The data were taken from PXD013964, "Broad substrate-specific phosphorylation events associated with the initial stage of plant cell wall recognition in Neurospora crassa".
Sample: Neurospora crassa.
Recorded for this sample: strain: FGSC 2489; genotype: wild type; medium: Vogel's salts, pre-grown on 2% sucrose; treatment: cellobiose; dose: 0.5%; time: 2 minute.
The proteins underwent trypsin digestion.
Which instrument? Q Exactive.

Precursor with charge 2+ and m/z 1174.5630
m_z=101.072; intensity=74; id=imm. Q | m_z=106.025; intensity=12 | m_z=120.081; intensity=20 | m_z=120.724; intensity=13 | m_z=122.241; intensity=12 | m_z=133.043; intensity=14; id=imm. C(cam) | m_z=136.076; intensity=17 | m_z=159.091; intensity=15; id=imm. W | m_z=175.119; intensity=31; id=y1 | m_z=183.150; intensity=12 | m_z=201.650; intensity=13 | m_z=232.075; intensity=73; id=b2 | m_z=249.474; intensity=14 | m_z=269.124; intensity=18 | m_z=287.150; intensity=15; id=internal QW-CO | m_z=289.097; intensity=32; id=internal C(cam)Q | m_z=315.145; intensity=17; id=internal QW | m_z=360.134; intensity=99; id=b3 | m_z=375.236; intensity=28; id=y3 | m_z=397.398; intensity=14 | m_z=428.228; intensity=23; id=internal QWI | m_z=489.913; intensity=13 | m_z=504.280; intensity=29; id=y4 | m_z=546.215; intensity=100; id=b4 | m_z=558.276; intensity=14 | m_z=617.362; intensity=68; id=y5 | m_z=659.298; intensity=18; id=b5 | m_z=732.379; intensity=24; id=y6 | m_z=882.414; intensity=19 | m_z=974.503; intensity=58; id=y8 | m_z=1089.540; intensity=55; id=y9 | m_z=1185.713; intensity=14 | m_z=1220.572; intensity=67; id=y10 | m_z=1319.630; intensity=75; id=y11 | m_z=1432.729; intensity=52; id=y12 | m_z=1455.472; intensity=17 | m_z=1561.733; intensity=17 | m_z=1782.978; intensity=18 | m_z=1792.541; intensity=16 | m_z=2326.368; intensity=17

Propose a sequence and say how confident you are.
AC(cam)QWIQELVMDLEDIETVR 99%

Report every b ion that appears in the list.
b2, b3, b4 and b5.

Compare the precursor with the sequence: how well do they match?
Theoretical m/z = 1174.5667, thus error = -3.1 ppm.

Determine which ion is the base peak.
The ion b4 gives the peak at m/z 546.215; it corresponds to the first 4 residues (ACQW), charge 1+.

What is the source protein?
Adenylosuccinate lyase (ad-4, Q7SBI4), residues 168 to 186.